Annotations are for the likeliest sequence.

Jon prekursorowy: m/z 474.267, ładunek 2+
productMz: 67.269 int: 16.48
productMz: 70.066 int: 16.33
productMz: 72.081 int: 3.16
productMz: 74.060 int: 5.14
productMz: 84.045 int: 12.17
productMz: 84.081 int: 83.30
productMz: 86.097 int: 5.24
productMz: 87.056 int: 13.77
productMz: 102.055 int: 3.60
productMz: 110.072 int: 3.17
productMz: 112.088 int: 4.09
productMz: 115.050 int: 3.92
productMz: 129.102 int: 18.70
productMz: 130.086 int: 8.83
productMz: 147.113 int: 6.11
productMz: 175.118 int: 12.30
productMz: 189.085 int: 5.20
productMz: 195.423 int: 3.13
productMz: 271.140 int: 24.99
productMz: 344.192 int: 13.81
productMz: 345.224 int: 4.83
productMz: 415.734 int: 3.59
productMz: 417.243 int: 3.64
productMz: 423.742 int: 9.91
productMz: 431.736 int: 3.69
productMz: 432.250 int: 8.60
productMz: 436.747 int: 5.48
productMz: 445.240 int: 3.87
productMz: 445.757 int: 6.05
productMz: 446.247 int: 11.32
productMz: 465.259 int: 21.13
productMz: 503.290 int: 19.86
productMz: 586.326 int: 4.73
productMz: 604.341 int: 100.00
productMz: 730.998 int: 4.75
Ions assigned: 175.118 is y1+ +R, 345.224 is y3+ +GI, 432.250 is y4+ +S, 503.290 is y5+ +A, 604.341 is y6+ +T, 423.742 is y7++ +K(+114.04), 344.192 is b2+ +TK(+114.04), 445.240 is b3+ +T, 586.326 is y6-H2O+, 74.060 is a1+, 417.243 is a3+, 465.259 is precursor-H2O++, 86.097 is imm(L/I), 112.088 is imm(R-NH3)
First choice: TK(+114.04)TASGIR (secure)
Elemental formula: C38H70N14O14 | Explained intensity: 46% | Bond coverage: 6 of 7 | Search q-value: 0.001

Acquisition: The origin of the sample is Mus musculus. The sample was digested using trypsin. MS2 spectra: HCD, acquired on Q Exactive.